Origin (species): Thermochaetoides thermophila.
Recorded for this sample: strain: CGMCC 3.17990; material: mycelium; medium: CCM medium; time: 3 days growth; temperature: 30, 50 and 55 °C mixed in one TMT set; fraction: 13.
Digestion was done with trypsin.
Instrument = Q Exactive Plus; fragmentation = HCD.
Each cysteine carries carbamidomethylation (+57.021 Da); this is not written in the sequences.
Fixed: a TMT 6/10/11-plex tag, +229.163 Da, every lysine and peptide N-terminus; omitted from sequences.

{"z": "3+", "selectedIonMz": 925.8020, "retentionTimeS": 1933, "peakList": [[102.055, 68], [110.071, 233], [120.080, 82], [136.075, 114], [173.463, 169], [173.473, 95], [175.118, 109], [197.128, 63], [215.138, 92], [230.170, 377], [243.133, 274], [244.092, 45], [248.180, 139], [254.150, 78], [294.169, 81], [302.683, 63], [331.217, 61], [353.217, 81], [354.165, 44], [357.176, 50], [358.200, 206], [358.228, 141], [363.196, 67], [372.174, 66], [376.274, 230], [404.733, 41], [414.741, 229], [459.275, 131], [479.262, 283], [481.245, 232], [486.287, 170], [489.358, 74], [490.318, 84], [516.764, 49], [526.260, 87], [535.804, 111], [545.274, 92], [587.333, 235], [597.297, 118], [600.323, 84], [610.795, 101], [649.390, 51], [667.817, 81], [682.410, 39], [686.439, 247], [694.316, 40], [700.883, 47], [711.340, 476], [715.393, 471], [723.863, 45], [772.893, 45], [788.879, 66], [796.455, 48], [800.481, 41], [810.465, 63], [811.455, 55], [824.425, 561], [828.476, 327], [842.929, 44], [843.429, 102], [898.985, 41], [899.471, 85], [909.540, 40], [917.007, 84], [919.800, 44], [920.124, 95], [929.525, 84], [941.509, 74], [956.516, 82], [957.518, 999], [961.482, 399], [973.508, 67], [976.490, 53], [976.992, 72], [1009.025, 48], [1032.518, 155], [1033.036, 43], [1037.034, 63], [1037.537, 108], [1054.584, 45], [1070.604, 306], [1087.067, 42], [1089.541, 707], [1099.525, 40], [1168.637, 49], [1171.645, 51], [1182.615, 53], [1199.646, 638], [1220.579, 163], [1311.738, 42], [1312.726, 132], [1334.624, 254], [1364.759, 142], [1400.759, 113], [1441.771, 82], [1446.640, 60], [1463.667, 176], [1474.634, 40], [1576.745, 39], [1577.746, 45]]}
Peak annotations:
ion	m/z
y1	175.118
y3	363.196
y4	526.260
y5	597.297
y6	711.340
y7	824.425
y8	961.482
y8++	481.245
y9	1032.518
y9++	516.764
y10	1089.541
y10++	545.274
y11	1220.579
y11++	610.795
y12	1334.624
y12++	667.817
y13	1463.667
y14	1576.745
y14++	788.879
b1	331.217
b2	459.275
b3	587.333
b4	715.393
b5	828.476
b6	957.518
b7	1070.604
b8	1199.646
b9	1312.726
b10	1441.771
b15++	976.490
b16++	1033.036
y6-NH3	694.316
y13-NH3	1446.640
b5-H2O	810.465
b5-NH3	811.455
b8-NH3	1182.615
a5	800.481
a6	929.525
a8	1171.645
precursor-H2O+++	919.800
precursor-NH3+++	920.124
int LE-CO	215.138
int LE	243.133
int EN	244.092
int ELE-H2O	354.165
int IEN	357.176
int ELE	372.174
immonium E	102.055
immonium H	110.071
immonium Y	136.075
intact tag	230.170
b15++ iso1	976.992
y14 iso1	1577.746
Match: TQQQLELEIENMGAHLNAYTSR
How sure: confident, 99%
Chemical formula: C115[13C]4H192N33[15N]O40S; Calculated mass: 2774.3860 Da; Mass error: -0.7 ppm; Matched intensity: 68%; Cleavages seen: 20 of 21; Protein's organism: Chaetomium thermophilum; Stretches of unproven order: T20-S21